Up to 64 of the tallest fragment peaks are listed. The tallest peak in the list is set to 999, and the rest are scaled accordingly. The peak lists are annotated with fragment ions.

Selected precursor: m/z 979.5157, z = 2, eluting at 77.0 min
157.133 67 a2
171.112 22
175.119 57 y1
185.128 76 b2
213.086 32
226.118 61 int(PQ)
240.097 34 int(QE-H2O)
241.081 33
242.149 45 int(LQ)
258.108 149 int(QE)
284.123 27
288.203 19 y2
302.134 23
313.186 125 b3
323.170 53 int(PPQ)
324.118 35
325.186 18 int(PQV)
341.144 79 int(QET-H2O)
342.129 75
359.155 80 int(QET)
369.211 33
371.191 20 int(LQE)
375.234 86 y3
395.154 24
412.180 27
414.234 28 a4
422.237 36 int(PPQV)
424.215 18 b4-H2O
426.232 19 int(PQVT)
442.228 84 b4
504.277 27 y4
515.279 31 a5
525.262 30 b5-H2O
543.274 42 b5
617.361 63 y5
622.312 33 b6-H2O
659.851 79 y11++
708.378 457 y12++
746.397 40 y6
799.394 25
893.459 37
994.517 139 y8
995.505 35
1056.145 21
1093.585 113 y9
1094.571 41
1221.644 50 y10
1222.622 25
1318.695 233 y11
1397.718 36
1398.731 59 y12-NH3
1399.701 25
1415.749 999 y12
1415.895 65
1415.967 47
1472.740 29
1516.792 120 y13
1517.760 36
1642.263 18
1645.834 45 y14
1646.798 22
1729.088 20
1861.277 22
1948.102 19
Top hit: ALQETPPQVTFELESLR
Reliability: 99%
Modified residues: none
Theoretical neutral mass: 1957.0157 Da
Explained intensity: 81%
Cleavages seen: 14 of 16
Protein: Capping protein, Arp2/3 and myosin-I linker protein 2 (CARMIL2, Q6F5E8)
Species: Homo sapiens
Residues the ladder does not order: A1-L2, T10-F11

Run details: The material is from Homo sapiens. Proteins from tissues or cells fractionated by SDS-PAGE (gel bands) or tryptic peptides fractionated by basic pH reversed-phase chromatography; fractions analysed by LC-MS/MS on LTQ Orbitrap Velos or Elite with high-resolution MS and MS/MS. Sample conditions: clinical group: histologically normal; time: adult; material: B cells; extract: basic reversed-phase peptide fractionation; method: basic reversed-phase fractionation, LTQ Orbitrap Elite; fraction: 12. Fragmentation: HCD.